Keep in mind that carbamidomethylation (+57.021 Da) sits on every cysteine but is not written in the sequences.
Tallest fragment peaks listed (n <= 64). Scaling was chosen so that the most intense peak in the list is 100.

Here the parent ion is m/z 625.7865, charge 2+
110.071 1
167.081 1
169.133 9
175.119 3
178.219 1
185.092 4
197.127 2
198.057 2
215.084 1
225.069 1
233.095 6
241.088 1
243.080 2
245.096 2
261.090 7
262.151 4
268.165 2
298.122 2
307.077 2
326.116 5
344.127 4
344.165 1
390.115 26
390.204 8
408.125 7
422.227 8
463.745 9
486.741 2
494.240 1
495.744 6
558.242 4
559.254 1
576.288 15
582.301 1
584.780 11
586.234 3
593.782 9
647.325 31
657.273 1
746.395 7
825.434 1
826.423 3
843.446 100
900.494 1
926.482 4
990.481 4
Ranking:
  EMM[Oxidation]PVAWQSR (confidence 99%)
PTMs: oxidation on M3
Theoretical neutral mass: 1249.5584 Da
Error: +0.1 ppm
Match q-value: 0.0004
Ions assigned: 169.133 [PV-CO internal], 175.119 [y1], 197.127 [PV internal], 233.095 [a2], 243.080 [b2-H2O], 245.096 [M[Oxidation]P internal], 261.090 [b2], 262.151 [y2], 268.165 [PVA internal], 344.127 [b3-CH4SO], 344.165 [M[Oxidation]PV internal], 390.115 [b3-H2O], 390.204 [y3], 408.125 [b3], 422.227 [y7++], 463.745 [y8-CH4SO++], 486.741 [y8-H2O++], 495.744 [y8++], 576.288 [y4], 582.301 [PVAWQ internal], 586.234 [b5-H2O], 593.782 [parent-CH4SO++], 647.325 [y5], 657.273 [b6-H2O], 746.395 [y6], 825.434 [y7-H2O], 826.423 [y7-NH3], 843.446 [y7], 926.482 [y8-CH4SO], 990.481 [y8]

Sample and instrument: Recorded for this sample: run type: standard; material: synthetic tryptic peptide pool. The spectra come from Orbitrap Fusion ETD, and fragmentation was by HCD. Origin: chemical peptide synthesis.